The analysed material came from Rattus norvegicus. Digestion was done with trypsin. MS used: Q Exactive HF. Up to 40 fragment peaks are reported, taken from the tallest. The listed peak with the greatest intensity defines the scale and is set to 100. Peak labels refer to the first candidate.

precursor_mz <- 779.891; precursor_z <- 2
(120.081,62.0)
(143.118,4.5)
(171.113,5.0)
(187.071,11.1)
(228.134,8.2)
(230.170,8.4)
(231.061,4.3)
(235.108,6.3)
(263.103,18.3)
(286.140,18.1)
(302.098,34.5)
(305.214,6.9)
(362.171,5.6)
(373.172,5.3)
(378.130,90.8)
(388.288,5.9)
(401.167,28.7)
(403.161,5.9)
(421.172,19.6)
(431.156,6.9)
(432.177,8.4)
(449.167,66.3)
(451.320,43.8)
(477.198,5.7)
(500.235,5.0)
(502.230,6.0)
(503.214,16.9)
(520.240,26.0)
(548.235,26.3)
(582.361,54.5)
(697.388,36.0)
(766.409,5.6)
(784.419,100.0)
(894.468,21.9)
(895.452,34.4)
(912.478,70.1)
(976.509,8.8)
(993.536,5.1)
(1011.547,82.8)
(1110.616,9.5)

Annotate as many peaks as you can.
{"451.320": "y1 +K[+304.2071]", "582.361": "y2 +M", "697.388": "y3 +D", "784.419": "y4 +S", "912.478": "y5 +Q", "1011.547": "y6 +V", "1110.616": "y7 +V", "263.103": "b2 +FD", "378.130": "b3 +D", "449.167": "b4 +A", "548.235": "b5 +V", "766.409": "y4-18", "894.468": "y5-18", "895.452": "y5-17", "993.536": "y6-18", "431.156": "b4-18", "235.108": "a2", "421.172": "a4", "520.240": "a5", "143.118": "int. AV-28", "171.113": "int. AV", "187.071": "int. DA", "228.134": "int. VQ", "231.061": "int. DD", "286.140": "int. DAV", "302.098": "int. DDA", "401.167": "int. DDAV", "120.081": "immonium F", "305.214": "tag ion"}

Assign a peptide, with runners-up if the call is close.
1. FDDAVVQSDMK[+304.2071]: very high, 99%

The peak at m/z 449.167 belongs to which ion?
The signal at m/z 449.167 corresponds to b4, namely the first 4 residues (FDDA), charge 1+.

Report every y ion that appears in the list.
y1, y2, y3, y4, y5, y6 and y7.